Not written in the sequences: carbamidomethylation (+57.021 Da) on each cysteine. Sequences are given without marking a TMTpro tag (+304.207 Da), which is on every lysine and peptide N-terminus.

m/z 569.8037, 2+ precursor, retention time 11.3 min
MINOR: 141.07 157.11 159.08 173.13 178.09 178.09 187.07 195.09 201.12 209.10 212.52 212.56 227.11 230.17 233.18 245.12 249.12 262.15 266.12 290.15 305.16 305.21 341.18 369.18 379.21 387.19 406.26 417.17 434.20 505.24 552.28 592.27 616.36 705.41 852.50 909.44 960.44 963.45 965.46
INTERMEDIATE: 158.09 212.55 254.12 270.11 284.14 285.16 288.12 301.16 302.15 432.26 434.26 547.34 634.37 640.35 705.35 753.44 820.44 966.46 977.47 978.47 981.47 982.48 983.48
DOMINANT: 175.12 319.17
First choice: ELSADGSR (0.99)
Formula: C40[13C]7H80N12[15N]2O18
Theoretical neutral mass: 1137.5951 Da
Precursor error: -1.9 ppm
Cleavages seen: 7 of 7
Protein match: Inositol-trisphosphate 3-kinase C (Itpkc, Q80ZG2)
Organism: Rattus norvegicus
Observed mass: 1137.593 Da
Fragment matches: {"141.07": "int SA-H2O", "157.11": "y1-H2O", "158.09": "y1-NH3", "159.08": "int SA", "173.13": "int LS-CO", "175.12": "y1", "187.07": "int AD", "201.12": "int LS", "245.12": "y2-NH3", "262.15": "y2", "301.16": "y3-H2O", "302.15": "y3-NH3", "305.21": "tag ion", "319.17": "y3", "387.19": "int LSAD", "406.26": "a1", "417.17": "y4-NH3", "434.20": "y4", "434.26": "b1", "505.24": "y5", "547.34": "b2", "592.27": "y6", "616.36": "b3-H2O", "634.37": "b3", "705.35": "y7", "705.41": "b4", "820.44": "b5"}

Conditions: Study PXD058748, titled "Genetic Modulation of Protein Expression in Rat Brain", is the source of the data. The material is from Rattus norvegicus. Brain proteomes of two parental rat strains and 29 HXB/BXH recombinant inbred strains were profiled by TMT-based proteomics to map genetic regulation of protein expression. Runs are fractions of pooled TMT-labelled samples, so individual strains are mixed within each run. The sample was digested using trypsin. Fragment spectra were generated by HCD and measured on Orbitrap Fusion.